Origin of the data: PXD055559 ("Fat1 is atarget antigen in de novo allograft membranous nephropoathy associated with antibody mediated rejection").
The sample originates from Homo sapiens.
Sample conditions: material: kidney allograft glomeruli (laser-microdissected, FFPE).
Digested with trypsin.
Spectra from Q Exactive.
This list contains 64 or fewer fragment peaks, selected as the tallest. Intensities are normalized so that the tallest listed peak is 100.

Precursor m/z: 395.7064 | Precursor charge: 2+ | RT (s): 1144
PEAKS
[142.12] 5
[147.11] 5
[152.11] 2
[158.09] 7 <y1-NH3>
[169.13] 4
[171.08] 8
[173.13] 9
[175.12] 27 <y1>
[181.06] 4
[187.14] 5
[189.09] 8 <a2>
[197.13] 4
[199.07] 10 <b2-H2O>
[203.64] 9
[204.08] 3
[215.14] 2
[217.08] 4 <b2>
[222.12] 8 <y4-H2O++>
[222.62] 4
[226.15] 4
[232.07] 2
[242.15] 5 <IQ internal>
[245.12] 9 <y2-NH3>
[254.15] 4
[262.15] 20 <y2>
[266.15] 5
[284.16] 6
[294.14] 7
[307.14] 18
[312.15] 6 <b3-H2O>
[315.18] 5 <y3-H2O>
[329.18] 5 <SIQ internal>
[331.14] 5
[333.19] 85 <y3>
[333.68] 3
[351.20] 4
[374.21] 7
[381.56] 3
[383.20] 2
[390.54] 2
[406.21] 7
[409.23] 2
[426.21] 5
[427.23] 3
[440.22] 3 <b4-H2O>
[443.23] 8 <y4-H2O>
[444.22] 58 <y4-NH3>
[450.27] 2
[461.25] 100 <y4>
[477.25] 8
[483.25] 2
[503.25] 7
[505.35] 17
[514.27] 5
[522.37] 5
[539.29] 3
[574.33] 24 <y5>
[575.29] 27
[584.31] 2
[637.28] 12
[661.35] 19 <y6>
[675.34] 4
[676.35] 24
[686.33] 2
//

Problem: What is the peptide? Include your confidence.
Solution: ESIQASR, 99%

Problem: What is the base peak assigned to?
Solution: m/z 461.25, ion y4, the last 4 residues (QASR), charge 1+.

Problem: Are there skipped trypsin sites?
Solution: Count: 0.